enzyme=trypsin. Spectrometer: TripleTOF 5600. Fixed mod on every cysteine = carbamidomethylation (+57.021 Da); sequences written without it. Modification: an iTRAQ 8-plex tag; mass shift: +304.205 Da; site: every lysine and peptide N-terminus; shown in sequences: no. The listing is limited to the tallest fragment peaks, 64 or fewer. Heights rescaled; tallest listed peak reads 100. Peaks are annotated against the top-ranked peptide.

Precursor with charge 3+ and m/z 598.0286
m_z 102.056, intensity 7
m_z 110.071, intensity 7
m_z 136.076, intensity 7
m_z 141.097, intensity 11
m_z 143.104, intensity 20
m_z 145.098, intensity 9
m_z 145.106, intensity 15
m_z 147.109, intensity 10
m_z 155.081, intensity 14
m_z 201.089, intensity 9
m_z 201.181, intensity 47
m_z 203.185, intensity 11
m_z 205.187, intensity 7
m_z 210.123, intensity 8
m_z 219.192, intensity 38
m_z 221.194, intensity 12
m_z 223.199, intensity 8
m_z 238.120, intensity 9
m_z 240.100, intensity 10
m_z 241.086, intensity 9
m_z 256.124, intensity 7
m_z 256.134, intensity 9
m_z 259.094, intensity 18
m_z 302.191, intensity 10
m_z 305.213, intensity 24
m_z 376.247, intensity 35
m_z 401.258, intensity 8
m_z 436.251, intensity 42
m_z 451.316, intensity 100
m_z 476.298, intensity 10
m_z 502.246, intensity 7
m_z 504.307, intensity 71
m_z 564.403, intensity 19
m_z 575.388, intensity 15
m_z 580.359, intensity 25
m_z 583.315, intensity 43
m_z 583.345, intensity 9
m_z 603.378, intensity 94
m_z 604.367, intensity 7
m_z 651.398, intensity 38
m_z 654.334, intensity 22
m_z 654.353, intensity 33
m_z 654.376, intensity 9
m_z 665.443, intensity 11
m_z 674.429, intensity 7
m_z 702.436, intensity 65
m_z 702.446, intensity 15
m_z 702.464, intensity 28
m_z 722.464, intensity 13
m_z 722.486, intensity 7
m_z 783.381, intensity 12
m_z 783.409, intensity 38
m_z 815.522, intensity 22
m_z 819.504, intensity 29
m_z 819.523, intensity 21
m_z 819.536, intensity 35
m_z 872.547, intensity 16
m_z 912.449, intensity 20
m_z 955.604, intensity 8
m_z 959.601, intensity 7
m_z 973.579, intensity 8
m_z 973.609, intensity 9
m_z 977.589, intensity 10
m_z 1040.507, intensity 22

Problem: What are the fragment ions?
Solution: 451.316 y1; 564.403 y2; 665.443 y3; 722.464 y4; 819.523 y5; 977.589 y7; 376.247 b1; 504.307 b2; 603.378 b3; 702.446 b4; 815.522 b5; 872.547 b6; 973.609 b7; 401.258 y5-H2O++; 959.601 y7-H2O; 955.604 b7-H2O; 575.388 a3; 305.213 whole tag

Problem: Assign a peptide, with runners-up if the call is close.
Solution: AQVVIGTPGTIK (prob. 0.99)